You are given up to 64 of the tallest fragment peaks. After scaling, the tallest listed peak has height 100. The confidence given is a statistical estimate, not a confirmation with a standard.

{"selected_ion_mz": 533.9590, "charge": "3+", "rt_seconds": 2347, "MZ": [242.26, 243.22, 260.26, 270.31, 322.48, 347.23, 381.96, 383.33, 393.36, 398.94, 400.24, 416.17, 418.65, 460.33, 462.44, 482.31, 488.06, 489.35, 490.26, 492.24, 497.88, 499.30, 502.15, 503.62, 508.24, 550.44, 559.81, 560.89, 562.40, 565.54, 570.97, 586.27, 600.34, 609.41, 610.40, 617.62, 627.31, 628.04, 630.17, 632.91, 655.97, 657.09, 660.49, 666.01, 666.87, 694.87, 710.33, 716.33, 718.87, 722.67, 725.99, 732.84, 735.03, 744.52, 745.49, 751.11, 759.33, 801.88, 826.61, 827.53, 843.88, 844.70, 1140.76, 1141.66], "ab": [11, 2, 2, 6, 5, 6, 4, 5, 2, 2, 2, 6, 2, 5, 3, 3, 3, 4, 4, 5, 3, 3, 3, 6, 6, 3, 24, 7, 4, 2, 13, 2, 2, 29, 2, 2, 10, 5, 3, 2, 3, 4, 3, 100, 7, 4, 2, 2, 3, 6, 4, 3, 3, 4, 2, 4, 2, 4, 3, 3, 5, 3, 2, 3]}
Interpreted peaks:
  666.01 y13^2
  609.41 y12^2
  559.81 y11^2
  570.97 b11^2
  242.26 a2
  627.31 b12^2
  347.23 y3
  270.31 b2
  722.67 y14^2
  460.33 y4
  383.33 b3
  660.49 y6
  655.97 b13^2
  1140.76 b11
Rank 1: [Carbamidomethyl]-VLLVGSGKEEALGDR - 0.65
Measured neutral mass: 1598.855 Da

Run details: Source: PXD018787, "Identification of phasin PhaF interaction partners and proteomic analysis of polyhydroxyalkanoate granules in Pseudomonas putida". organism=Pseudomonas putida KT2440. Pull-down eluates or isolated PHA granules run briefly on SDS-PAGE, two gel slices trypsin-digested; nanoLC on Acclaim PepMap C18 (110 min gradient), LTQ-Orbitrap Velos positive mode, top-15 CID. Experimental condition: strain: KT2440; material: PHA granules; medium: M63 nitrogen-limited minimal medium with 15 mM sodium octanoate; time: 24 hours; extract: sucrose gradient granule isolation. Proteins were cut into peptides with trypsin. Fragmentation by CID; spectra measured on LTQ Orbitrap Velos. Fragment m/z values are accurate only to about 0.5.